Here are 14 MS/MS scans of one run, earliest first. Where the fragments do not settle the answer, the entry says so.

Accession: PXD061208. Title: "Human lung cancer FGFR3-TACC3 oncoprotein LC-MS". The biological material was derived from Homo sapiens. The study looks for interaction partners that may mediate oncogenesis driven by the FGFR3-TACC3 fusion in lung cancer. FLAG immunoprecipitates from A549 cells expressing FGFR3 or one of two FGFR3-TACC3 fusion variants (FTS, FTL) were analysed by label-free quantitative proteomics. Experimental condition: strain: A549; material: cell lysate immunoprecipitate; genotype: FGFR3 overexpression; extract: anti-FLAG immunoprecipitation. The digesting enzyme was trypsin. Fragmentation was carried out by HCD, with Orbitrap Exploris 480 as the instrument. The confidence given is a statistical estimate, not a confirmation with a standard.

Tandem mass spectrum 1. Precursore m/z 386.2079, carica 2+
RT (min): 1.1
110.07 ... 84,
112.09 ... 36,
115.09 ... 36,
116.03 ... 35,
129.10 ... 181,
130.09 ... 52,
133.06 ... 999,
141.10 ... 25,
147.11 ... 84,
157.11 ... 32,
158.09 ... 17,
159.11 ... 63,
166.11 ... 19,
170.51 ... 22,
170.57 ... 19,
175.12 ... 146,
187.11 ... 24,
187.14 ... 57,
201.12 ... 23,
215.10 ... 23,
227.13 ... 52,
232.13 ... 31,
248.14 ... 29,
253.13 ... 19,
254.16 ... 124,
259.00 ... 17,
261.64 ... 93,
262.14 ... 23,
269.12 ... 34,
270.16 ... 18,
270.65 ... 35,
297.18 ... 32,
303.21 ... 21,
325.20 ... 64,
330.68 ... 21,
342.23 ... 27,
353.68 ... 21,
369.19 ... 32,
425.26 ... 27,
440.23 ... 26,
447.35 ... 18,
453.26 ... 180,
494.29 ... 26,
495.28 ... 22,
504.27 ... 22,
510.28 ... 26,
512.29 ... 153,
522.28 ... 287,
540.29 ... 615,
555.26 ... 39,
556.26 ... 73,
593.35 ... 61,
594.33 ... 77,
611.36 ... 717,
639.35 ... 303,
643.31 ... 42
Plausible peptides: {"RPAQSVN": "very likely"}
Fragment assignments: 133.06 = y1, 232.13 = y2, 254.16 = b2, 325.20 = b3, 453.26 = b4, 227.13 = b4++, 540.29 = b5, 270.65 = b5++, 639.35 = b6, 116.03 = y1-NH3, 215.10 = y2-NH3, 522.28 = b5-H2O, 261.64 = b5-H2O++, 262.14 = b5-NH3++, 425.26 = a4, 512.29 = a5, 611.36 = a6, 159.11 = int(SV-CO), 187.11 = int(SV), 112.09 = R-NH3 immonium

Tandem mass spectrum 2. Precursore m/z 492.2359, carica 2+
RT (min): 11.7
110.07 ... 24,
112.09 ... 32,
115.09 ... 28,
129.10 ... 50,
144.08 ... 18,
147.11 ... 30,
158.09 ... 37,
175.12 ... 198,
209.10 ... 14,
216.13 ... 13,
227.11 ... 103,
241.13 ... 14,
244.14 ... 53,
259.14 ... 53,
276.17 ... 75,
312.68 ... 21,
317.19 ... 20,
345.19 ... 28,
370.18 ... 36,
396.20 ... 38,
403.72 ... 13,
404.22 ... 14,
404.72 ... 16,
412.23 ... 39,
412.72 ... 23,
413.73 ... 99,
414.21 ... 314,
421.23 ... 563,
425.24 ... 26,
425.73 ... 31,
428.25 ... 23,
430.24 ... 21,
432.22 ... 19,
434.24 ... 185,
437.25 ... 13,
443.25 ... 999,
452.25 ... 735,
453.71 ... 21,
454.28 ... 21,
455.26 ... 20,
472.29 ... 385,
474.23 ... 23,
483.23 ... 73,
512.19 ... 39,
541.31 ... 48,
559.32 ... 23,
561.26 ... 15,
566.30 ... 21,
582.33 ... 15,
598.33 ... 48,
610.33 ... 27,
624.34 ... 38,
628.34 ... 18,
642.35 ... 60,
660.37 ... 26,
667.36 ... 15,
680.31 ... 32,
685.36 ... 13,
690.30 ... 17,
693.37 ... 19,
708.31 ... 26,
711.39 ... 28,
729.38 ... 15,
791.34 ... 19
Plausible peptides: {"SRTS[+79.9663]PVTR": "near certain"}
Fragment assignments: 175.12 = y1, 276.17 = y2, 472.29 = y4, 244.14 = b2, 345.19 = b3, 512.19 = b4, 708.31 = b6, 158.09 = y1-NH3, 259.14 = y2-NH3, 454.28 = y4-H2O, 455.26 = y4-NH3, 541.31 = y5-H3PO4, 642.35 = y6-H3PO4, 227.11 = b2-NH3, 414.21 = b4-H3PO4, 610.33 = b6-H3PO4, 791.34 = b7-H2O, 317.19 = a3, 680.31 = a6, 443.25 = parent-H3PO4++, 483.23 = parent-H2O++, 112.09 = R-NH3 immonium

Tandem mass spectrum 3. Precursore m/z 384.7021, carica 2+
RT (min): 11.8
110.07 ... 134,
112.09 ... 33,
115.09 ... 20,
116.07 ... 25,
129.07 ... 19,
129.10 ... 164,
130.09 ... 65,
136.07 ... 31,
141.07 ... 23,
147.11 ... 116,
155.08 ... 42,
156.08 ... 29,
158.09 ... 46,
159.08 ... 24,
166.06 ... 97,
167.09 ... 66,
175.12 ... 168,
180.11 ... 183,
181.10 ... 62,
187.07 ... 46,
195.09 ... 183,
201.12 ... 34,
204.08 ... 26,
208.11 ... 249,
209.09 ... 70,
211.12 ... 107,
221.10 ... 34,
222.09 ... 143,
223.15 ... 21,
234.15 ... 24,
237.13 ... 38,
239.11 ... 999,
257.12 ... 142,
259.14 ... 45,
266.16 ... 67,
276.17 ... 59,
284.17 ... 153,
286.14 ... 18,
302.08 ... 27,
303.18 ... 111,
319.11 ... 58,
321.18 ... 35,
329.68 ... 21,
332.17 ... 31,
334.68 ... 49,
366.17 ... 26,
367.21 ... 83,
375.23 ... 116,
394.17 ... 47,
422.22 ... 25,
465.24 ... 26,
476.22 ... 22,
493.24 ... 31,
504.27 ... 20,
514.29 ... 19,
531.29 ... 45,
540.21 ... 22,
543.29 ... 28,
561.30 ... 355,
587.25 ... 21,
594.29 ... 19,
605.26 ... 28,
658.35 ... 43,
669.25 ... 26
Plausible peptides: none found

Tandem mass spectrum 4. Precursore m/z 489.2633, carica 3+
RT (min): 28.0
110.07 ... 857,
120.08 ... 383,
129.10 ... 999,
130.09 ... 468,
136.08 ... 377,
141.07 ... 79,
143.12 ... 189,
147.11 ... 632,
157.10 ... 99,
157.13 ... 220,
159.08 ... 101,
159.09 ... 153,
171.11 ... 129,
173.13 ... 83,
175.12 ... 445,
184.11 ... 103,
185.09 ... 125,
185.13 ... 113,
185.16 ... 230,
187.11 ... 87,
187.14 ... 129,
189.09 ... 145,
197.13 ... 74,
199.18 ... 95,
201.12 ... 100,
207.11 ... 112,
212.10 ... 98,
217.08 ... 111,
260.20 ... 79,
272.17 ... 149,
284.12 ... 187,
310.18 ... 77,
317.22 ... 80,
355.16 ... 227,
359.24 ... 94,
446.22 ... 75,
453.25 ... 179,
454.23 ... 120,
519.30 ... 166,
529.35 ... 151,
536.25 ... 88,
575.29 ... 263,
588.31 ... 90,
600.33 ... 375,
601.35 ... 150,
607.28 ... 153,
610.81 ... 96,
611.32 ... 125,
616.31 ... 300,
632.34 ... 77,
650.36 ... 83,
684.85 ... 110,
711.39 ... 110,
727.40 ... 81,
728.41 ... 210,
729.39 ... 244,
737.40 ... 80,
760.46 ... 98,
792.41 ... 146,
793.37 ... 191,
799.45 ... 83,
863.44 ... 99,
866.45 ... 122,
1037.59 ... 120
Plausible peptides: {"QT[-18.0106]IQYIHPADAVK": "likely"}
Fragment assignments: 147.11 = y1, 317.22 = y3, 600.33 = y6, 737.40 = y7, 212.10 = b2, 453.25 = b4, 616.31 = b5, 729.39 = b6, 866.45 = b7, 575.29 = b10++, 610.81 = b11++, 129.10 = y1-H2O, 130.09 = y1-NH3, 184.11 = a2, 588.31 = a5, 284.12 = int(PAD), 355.16 = int(PADA), 454.23 = int(PADAV), 110.07 = H immonium, 136.08 = Y immonium

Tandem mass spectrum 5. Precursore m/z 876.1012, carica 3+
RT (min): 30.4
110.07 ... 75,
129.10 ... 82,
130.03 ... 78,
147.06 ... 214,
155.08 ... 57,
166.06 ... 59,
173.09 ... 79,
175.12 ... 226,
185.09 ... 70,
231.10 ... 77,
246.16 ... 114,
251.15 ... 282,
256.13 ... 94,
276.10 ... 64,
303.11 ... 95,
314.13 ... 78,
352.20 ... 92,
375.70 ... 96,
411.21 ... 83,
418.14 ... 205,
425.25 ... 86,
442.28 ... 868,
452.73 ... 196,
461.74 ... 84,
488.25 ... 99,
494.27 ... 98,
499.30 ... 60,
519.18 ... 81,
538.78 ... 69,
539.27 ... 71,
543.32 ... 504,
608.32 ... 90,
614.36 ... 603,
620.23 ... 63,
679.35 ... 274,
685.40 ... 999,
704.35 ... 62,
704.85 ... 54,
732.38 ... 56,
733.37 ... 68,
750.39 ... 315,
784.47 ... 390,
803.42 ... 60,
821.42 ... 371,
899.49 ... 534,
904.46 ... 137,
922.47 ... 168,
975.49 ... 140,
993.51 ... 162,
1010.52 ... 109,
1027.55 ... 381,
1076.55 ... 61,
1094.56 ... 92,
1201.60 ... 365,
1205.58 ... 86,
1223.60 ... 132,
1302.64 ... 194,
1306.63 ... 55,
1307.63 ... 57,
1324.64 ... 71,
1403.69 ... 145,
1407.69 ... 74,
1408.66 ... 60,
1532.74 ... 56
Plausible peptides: {"LHTAANAAATATETTC[+71.0371]QDVAATPVAR": "very likely"}
Fragment assignments: 175.12 = y1, 246.16 = y2, 442.28 = y4, 543.32 = y5, 614.36 = y6, 685.40 = y7, 784.47 = y8, 899.49 = y9, 1027.55 = y10, 1201.60 = y11, 1302.64 = y12, 1403.69 = y13, 1532.74 = y14, 251.15 = b2, 352.20 = b3, 494.27 = b5, 608.32 = b6, 679.35 = b7, 750.39 = b8, 375.70 = b8++, 821.42 = b9, 411.21 = b9++, 922.47 = b10, 461.74 = b10++, 993.51 = b11, 1094.56 = b12, 1223.60 = b13, 1324.64 = b14, 425.25 = y4-NH3, 1010.52 = y10-NH3, 732.38 = b8-H2O, 803.42 = b9-H2O, 904.46 = b10-H2O, 452.73 = b10-H2O++, 975.49 = b11-H2O, 488.25 = b11-H2O++, 1076.55 = b12-H2O, 538.78 = b12-H2O++, 1205.58 = b13-H2O, 1306.63 = b14-H2O, 1307.63 = b14-NH3, 1407.69 = b15-H2O, 1408.66 = b15-NH3, 155.08 = int(TA-H2O), 173.09 = int(TA), 231.10 = int(TE), 276.10 = int(TC[+71.0371]), 303.11 = int(C[+71.0371]Q), 418.14 = int(C[+71.0371]QD), 519.18 = int(TC[+71.0371]QD), 110.07 = H immonium, 539.27 = b12-H2O++ iso1

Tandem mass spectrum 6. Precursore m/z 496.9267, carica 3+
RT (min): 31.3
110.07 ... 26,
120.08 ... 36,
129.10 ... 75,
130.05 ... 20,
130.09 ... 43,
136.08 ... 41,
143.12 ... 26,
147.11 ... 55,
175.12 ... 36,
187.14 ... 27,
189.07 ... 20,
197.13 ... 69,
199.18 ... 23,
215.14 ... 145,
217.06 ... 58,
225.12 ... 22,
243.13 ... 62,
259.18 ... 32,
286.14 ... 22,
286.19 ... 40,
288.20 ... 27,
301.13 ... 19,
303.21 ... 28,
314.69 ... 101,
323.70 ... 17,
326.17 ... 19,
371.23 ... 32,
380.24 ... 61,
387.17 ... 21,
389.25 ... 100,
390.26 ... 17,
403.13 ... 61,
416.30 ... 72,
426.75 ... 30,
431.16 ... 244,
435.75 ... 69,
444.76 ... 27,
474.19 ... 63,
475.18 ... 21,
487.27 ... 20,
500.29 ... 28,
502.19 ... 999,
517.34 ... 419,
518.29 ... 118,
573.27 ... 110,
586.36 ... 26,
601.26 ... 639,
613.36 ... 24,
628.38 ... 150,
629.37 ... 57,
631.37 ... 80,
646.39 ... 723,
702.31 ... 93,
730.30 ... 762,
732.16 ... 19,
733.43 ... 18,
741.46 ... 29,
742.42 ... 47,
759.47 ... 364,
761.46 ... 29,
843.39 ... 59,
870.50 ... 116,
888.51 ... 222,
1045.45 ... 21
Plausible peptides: {"M[+15.9949]S[-18.0106]VDAVEIETLRK": "likely", "M[+15.9949]SVD[-18.0106]AVEIETLRK": "long shot"}
The peaks do not settle the modification site.
Fragment assignments, assuming the first: 147.11 = y1, 303.21 = y2, 416.30 = y3, 517.34 = y4, 259.18 = y4++, 646.39 = y5, 323.70 = y5++, 759.47 = y6, 380.24 = y6++, 888.51 = y7, 444.76 = y7++, 217.06 = b2, 431.16 = b4, 502.19 = b5, 601.26 = b6, 730.30 = b7, 843.39 = b8, 129.10 = y1-H2O, 130.09 = y1-NH3, 286.19 = y2-NH3, 628.38 = y5-H2O, 314.69 = y5-H2O++, 741.46 = y6-H2O, 371.23 = y6-H2O++, 870.50 = y7-H2O, 435.75 = y7-H2O++, 189.07 = a2, 573.27 = a6, 702.31 = a7, 187.14 = int(TL-CO), 197.13 = int(TL-H2O), 215.14 = int(TL), 225.12 = int(EI-H2O), 243.13 = int(EI)

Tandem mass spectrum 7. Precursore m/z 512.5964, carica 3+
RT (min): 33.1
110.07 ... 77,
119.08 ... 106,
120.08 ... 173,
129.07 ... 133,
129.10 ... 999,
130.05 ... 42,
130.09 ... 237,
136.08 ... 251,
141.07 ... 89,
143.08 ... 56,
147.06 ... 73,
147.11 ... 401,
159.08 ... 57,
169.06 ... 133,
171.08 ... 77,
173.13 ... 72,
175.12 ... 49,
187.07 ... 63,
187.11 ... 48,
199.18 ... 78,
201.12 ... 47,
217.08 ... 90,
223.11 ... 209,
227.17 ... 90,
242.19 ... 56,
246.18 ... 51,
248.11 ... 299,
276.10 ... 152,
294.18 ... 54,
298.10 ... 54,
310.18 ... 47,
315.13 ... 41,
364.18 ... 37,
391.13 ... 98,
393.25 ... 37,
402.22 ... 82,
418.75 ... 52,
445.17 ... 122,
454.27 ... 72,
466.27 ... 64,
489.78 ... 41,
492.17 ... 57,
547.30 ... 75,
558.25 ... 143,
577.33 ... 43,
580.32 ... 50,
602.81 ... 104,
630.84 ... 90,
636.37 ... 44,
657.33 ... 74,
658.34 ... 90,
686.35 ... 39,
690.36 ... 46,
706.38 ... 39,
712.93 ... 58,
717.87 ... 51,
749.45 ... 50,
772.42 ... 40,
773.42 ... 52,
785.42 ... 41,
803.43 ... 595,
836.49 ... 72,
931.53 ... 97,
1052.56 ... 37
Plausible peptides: {"TC[+71.0371]TDIKPEW[+31.9898]LVK": "toss-up"}
Fragment assignments: 147.11 = y1, 246.18 = y2, 577.33 = y4, 706.38 = y5, 803.43 = y6, 402.22 = y6++, 931.53 = y7, 466.27 = y7++, 580.32 = y9++, 630.84 = y10++, 717.87 = y11++, 276.10 = b2, 492.17 = b4, 129.10 = y1-H2O, 130.09 = y1-NH3, 785.42 = y6-H2O, 248.11 = a2, 391.13 = int(C[+71.0371]TD), 445.17 = int(PEW[+31.9898]), 454.27 = int(DIKP), 558.25 = int(PEW[+31.9898]L), 657.33 = int(PEW[+31.9898]LV)

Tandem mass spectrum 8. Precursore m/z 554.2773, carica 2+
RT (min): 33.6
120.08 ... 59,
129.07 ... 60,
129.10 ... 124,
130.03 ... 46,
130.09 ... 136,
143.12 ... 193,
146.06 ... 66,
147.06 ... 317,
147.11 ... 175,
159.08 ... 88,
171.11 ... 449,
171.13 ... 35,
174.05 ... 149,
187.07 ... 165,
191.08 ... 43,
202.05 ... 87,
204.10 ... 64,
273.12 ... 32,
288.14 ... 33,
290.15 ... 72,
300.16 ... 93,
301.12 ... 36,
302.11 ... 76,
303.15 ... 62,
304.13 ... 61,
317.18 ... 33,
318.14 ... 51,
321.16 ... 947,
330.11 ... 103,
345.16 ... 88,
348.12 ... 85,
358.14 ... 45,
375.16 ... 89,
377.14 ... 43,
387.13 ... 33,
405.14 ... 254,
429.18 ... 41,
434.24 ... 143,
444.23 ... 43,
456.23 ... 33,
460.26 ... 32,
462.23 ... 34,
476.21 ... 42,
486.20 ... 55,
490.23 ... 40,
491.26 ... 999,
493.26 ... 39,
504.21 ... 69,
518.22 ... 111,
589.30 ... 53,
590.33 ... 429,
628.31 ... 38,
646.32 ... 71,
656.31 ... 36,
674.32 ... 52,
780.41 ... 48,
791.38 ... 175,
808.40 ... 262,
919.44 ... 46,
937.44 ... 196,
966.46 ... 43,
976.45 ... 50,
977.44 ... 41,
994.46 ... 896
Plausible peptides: {"LGEW[+31.9898]VGLC[+71.0371]K": "toss-up"}
Fragment assignments: 147.11 = y1, 321.16 = y2, 434.24 = y3, 491.26 = y4, 590.33 = y5, 808.40 = y6, 937.44 = y7, 994.46 = y8, 171.11 = b2, 300.16 = b3, 518.22 = b4, 674.32 = b6, 129.10 = y1-H2O, 130.09 = y1-NH3, 303.15 = y2-H2O, 304.13 = y2-NH3, 791.38 = y6-NH3, 919.44 = y7-H2O, 976.45 = y8-H2O, 977.44 = y8-NH3, 656.31 = b6-H2O, 143.12 = a2, 490.23 = a4, 646.32 = a6, 159.08 = int(GE-CO), 187.07 = int(GE), 288.14 = int(LC[+71.0371]), 290.15 = int(W[+31.9898]V-CO), 318.14 = int(W[+31.9898]V), 330.11 = int(EW[+31.9898]-H2O), 345.16 = int(GLC[+71.0371]), 348.12 = int(EW[+31.9898]), 375.16 = int(W[+31.9898]VG), 387.13 = int(GEW[+31.9898]-H2O), 405.14 = int(GEW[+31.9898]), 444.23 = int(VGLC[+71.0371]), 504.21 = int(GEW[+31.9898]V)

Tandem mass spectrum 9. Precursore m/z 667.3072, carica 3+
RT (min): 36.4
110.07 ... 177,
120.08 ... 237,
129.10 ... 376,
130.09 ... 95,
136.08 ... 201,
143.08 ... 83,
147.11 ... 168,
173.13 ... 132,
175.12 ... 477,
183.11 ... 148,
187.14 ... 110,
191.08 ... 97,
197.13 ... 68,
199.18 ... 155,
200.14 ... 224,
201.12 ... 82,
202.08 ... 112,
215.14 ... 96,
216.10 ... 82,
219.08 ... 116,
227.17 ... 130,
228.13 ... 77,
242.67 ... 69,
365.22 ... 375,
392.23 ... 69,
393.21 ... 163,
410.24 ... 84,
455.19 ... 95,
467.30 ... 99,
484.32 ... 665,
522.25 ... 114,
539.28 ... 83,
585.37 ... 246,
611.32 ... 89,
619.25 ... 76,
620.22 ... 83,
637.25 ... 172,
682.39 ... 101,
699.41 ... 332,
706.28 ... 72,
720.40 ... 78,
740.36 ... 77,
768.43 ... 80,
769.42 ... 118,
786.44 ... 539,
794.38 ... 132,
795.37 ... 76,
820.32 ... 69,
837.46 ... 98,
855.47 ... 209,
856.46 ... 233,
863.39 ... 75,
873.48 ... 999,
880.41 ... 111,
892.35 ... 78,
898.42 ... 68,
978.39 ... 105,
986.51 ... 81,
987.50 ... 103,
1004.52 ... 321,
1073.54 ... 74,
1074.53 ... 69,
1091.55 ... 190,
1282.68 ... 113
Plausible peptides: {"QVS[+79.9663]LESNASMSSNTPLVR": "very likely"}
Fragment assignments: 175.12 = y1, 484.32 = y4, 242.67 = y4++, 585.37 = y5, 699.41 = y6, 786.44 = y7, 873.48 = y8, 1004.52 = y9, 1091.55 = y10, 228.13 = b2, 637.25 = b5, 467.30 = y4-NH3, 682.39 = y6-NH3, 768.43 = y7-H2O, 769.42 = y7-NH3, 855.47 = y8-H2O, 856.46 = y8-NH3, 986.51 = y9-H2O, 987.50 = y9-NH3, 1073.54 = y10-H2O, 1074.53 = y10-NH3, 410.24 = b4-H3PO4, 539.28 = b5-H3PO4, 619.25 = b5-H2O, 620.22 = b5-NH3, 706.28 = b6-H2O, 740.36 = b7-H3PO4, 820.32 = b7-H2O, 892.35 = b8-NH3, 898.42 = b9-H3PO4, 978.39 = b9-H2O, 200.14 = a2, 191.08 = int(SM-CO), 202.08 = int(SN), 216.10 = int(NT), 219.08 = int(SM)

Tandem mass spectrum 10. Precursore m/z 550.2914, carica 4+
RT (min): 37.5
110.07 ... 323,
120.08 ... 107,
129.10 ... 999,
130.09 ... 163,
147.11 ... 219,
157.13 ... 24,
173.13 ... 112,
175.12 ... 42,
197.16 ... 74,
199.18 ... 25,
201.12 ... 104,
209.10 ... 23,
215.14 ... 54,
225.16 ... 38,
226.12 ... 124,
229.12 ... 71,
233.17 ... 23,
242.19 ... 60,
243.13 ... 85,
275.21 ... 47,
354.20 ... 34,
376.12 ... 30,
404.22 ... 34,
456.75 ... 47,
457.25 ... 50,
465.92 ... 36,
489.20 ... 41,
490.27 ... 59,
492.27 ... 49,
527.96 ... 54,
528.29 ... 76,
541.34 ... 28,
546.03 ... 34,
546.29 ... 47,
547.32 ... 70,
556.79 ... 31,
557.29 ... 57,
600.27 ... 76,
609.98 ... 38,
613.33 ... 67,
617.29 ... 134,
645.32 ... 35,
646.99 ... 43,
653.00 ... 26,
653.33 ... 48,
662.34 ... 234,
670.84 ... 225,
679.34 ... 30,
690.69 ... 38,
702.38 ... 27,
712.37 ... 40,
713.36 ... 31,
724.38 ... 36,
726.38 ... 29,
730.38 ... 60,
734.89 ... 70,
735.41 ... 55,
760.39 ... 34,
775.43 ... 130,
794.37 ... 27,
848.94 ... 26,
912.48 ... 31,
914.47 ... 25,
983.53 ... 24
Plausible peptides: none found

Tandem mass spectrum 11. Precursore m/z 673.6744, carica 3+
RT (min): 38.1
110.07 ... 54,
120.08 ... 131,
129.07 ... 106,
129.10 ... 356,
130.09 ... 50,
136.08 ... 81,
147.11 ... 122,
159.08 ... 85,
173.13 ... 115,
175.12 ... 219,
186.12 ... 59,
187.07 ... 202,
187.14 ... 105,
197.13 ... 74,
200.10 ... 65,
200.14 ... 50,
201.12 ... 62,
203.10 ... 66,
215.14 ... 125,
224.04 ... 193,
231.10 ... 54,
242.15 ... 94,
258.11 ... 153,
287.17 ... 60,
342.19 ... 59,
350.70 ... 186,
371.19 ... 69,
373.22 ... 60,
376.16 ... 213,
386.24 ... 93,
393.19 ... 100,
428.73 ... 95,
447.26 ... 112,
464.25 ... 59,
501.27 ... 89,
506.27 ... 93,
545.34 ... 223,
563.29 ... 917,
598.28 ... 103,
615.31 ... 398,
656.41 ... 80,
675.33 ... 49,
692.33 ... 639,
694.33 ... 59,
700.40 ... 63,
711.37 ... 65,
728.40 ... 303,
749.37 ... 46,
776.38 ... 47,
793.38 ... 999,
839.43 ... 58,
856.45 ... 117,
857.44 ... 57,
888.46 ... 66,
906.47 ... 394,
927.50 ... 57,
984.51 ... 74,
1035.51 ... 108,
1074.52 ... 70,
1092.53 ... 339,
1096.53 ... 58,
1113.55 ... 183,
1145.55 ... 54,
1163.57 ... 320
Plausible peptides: {"TGKVDNIQAGELTEGIW[+31.9898]R": "very likely"}
Fragment assignments: 175.12 = y1, 393.19 = y2, 506.27 = y3, 563.29 = y4, 692.33 = y5, 793.38 = y6, 906.47 = y7, 1035.51 = y8, 1092.53 = y9, 1163.57 = y10, 159.08 = b2, 287.17 = b3, 386.24 = b4, 501.27 = b5, 615.31 = b6, 728.40 = b7, 856.45 = b8, 428.73 = b8++, 464.25 = b9++, 984.51 = b10, 1113.55 = b11, 376.16 = y2-NH3, 888.46 = y7-H2O, 1074.52 = y9-H2O, 598.28 = b6-NH3, 711.37 = b7-NH3, 839.43 = b8-NH3, 1096.53 = b11-NH3, 700.40 = a7, 129.07 = int(AG), 186.12 = int(GK), 187.07 = int(GE), 187.14 = int(LT-CO), 197.13 = int(LT-H2O), 200.10 = int(QA), 203.10 = int(TE-CO), 215.14 = int(LT), 231.10 = int(TE), 242.15 = int(IQ), 258.11 = int(AGE), 371.19 = int(AGEL)

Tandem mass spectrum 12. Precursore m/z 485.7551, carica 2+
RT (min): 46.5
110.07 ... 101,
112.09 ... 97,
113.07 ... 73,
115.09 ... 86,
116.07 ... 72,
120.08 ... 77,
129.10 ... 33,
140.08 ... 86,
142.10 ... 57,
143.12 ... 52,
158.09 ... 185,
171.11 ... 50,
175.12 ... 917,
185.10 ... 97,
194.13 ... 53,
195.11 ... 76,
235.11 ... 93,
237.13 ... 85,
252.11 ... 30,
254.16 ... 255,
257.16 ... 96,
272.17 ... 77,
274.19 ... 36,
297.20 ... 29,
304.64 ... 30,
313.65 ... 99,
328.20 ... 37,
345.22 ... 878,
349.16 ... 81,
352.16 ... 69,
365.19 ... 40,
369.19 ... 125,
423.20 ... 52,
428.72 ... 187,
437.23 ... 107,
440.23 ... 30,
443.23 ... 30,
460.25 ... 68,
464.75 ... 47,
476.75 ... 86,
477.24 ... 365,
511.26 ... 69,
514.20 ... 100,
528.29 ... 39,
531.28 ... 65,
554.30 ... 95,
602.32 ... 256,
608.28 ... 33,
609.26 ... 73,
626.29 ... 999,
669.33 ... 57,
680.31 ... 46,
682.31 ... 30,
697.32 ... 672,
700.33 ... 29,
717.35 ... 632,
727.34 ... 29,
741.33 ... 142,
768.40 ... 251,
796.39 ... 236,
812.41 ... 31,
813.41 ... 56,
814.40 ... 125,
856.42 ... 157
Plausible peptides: {"PRDAADAVR": "near certain"}
Fragment assignments: 175.12 = y1, 274.19 = y2, 345.22 = y3, 460.25 = y4, 531.28 = y5, 602.32 = y6, 717.35 = y7, 437.23 = y8++, 254.16 = b2, 369.19 = b3, 440.23 = b4, 511.26 = b5, 626.29 = b6, 313.65 = b6++, 697.32 = b7, 349.16 = b7++, 796.39 = b8, 158.09 = y1-NH3, 257.16 = y2-NH3, 328.20 = y3-NH3, 700.33 = y7-NH3, 856.42 = y8-NH3, 428.72 = y8-NH3++, 237.13 = b2-NH3, 352.16 = b3-NH3, 423.20 = b4-NH3, 608.28 = b6-H2O, 609.26 = b6-NH3, 304.64 = b6-H2O++, 669.33 = a7, 768.40 = a8, 476.75 = parent-H2O++, 477.24 = parent-NH3++, 143.12 = int(AV-CO), 171.11 = int(AV), 112.09 = R-NH3 immonium

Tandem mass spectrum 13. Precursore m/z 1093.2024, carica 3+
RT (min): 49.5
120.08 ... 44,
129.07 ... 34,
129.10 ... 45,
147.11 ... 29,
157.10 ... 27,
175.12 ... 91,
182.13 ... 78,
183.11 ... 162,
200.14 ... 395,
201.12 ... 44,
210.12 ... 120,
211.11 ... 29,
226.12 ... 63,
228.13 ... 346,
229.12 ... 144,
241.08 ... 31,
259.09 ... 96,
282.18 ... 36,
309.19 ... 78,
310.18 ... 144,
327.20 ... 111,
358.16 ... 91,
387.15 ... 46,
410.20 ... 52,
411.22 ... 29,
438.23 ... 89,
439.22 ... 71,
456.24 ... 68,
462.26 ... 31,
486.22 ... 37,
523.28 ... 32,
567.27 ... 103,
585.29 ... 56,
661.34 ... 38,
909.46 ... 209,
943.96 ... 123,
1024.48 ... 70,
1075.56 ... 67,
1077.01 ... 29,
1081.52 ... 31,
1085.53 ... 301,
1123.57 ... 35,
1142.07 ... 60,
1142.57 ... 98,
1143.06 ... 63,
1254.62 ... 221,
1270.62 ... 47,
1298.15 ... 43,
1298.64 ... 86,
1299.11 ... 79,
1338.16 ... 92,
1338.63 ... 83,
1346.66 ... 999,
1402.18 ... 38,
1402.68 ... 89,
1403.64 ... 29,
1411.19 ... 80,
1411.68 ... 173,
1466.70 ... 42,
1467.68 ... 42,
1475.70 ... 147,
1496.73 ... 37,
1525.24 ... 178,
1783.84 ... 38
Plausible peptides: {"QVVEEPSPQLPADRFSPEFVDFTAQC[+71.0371]LR with an M+1 precursor": "very likely"}
Fragment assignments: 175.12 = y1, 462.26 = y3, 661.34 = y5, 909.46 = y7, 1024.48 = y8, 1123.57 = y9, 1270.62 = y10, 1496.73 = y12, 943.96 = y15++, 1085.53 = y18++, 1142.07 = y19++, 1254.62 = y21++, 1298.15 = y22++, 1346.66 = y23++, 1411.19 = y24++, 1475.70 = y25++, 1525.24 = y26++, 228.13 = b2, 327.20 = b3, 456.24 = b4, 585.29 = b5, 1077.01 = y18-NH3++, 1338.16 = y23-NH3++, 1402.18 = y24-H2O++, 1402.68 = y24-NH3++, 1466.70 = y25-H2O++, 210.12 = b2-H2O, 211.11 = b2-NH3, 309.19 = b3-H2O, 310.18 = b3-NH3, 438.23 = b4-H2O, 439.22 = b4-NH3, 567.27 = b5-H2O, 200.14 = a2, 226.12 = int(PQ), 241.08 = int(EE-H2O), 259.09 = int(EE), 282.18 = int(LPA), 358.16 = int(VEE), 410.20 = int(PSPQ), 523.28 = int(PSPQL), 120.08 = F immonium, 1142.57 = y19++ iso1, 1411.68 = y24++ iso1

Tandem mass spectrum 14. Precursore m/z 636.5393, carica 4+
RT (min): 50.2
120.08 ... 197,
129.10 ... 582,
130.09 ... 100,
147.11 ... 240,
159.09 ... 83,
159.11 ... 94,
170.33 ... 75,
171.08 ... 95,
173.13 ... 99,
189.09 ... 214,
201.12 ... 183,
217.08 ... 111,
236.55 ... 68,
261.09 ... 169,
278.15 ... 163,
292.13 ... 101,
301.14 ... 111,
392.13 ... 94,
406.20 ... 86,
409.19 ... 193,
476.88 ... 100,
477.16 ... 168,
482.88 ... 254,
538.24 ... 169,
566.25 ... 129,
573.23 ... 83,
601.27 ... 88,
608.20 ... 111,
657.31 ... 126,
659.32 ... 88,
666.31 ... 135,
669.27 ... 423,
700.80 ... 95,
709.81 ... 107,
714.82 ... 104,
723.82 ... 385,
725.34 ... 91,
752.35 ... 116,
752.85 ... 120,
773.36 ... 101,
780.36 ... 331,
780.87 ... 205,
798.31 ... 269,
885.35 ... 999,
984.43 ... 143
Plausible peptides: {"M[+15.9949]LKD[-18.0106]DATDKDLSDLVSEMEMMK": "toss-up", "M[+15.9949]LKDD[-18.0106]ATDKDLSDLVSEMEMMK": "toss-up"}
The peaks do not settle the modification site.
Fragment assignments, assuming the first: 147.11 = y1, 278.15 = y2, 409.19 = y3, 538.24 = y4, 669.27 = y5, 798.31 = y6, 885.35 = y7, 984.43 = y8, 601.27 = b5, 301.14 = b5++, 773.36 = b7, 566.25 = b10++, 666.31 = b12++, 723.82 = b13++, 482.88 = b13+++, 780.36 = b14++, 129.10 = y1-H2O, 130.09 = y1-NH3, 292.13 = b5-H2O++, 657.31 = b12-H2O++, 714.82 = b13-H2O++, 173.13 = int(LS-CO), 189.09 = int(TD-CO), 201.12 = int(LS), 217.08 = int(TD), 261.09 = int(EM), 392.13 = int(MEM), 477.16 = int(SEME)